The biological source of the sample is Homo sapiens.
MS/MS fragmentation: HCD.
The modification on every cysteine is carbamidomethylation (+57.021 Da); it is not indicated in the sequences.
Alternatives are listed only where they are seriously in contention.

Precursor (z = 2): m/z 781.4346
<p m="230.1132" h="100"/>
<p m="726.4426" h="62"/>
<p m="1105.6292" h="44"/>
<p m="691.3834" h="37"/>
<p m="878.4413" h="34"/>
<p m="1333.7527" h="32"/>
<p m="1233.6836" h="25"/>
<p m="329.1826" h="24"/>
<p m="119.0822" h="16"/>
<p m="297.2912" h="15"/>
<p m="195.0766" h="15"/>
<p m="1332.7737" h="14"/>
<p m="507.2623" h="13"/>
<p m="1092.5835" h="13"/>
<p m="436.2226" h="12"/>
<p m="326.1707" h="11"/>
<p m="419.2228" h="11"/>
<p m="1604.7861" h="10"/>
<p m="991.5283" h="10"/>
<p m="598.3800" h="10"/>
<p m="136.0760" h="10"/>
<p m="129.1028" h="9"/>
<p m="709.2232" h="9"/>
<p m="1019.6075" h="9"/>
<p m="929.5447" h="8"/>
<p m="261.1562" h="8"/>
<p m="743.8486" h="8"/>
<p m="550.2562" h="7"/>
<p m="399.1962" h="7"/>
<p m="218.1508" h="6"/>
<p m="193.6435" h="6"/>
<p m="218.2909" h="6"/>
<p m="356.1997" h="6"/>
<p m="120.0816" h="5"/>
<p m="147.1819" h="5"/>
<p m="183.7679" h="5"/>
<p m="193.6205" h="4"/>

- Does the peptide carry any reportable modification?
  No, none.

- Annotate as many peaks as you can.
  y2 +AK (218.1508); y4 +SM (436.2226); y5 +A (507.2623); y7 +AL (691.3834); y11 (1105.6292); y12 +Q (1233.6836); y13 +V (1332.7737); b2 +TQ (230.1132); b3 +V (329.1826); y1-18 (129.1028)

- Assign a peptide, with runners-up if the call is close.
  TQVQSTLLALASMAK
Conf.: 99%
Next best: n/a

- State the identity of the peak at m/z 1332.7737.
  The peak at m/z 1332.7737 is the ion y13, which here means the last 13 residues (VQSTLLALASMAK), charge 1+.